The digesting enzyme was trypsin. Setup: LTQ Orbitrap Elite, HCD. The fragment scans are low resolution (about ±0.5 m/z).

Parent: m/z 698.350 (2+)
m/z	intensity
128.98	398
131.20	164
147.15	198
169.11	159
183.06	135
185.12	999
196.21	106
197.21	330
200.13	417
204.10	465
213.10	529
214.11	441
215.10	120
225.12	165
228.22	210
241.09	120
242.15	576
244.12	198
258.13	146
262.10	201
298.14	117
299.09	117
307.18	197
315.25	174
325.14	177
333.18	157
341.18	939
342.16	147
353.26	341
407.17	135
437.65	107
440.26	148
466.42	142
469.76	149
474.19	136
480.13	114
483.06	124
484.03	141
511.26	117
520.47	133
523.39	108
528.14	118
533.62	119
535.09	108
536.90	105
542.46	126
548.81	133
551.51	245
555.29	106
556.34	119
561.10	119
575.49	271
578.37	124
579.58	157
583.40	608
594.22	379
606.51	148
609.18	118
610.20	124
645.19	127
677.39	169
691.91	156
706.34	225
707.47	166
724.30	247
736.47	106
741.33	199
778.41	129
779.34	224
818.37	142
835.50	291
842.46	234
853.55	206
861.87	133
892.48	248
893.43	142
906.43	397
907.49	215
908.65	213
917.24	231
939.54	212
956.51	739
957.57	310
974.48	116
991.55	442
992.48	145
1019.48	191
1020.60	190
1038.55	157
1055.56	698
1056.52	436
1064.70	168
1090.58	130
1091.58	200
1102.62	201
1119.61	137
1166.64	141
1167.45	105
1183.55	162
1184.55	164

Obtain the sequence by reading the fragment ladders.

The uncharged mass of the precursor at m/z 698.350 (2+) is 1394.685 Da.

y series, C-terminal end first, starting from the mass of water plus a proton (19.018):
y1 147.15: +128.13 = K/Q
y2 204.10: +56.95 = G
y3 333.18: +129.08 = E
y4 480.13: +146.95 = F
y5 594.22: +114.09 = N
y6 741.33: +147.11 = possibly F, or M(+15.99)
y7 842.46: +101.13 = T
y8 956.51: +114.05 = N
y9 1055.56: +99.05 = V
y10 1183.55: +127.99 = K/Q
Beyond the last y ion, up to the whole peptide (MH+): 212.14 = possibly D + P, or L/I + V

b fragments, read from the N-terminus, starting with one proton (1.007):
b2 213.10: +212.09 = possibly D + P, or L/I + V
b3 341.18: +128.08 = K/Q
b4 440.26: +99.08 = V

So far the sequence reads <212.09>(K/Q)VNT<147.11>NFEG(K/Q), with masses in place of the unread parts.

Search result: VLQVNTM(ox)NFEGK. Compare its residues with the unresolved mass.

212.09: VL, 212.152 by calculation
147.11: M(ox), 147.035 by calculation
Peptide mass: 1394.686 Da (calculated).

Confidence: confident
Peak labels: 185.12 = a2, 341.18 = b3, 956.51 = y8, 1055.56 = y9, 213.10 = b2, 204.10 = y2, 1056.52 = y9 iso1, 128.98 = y1-18, 594.22 = y5, 957.57 = y8 iso1, 724.30 = y6-17, 842.46 = y7, 741.33 = y6, 147.15 = y1, 1183.55 = y10, 333.18 = y3, 440.26 = b4, 480.13 = y4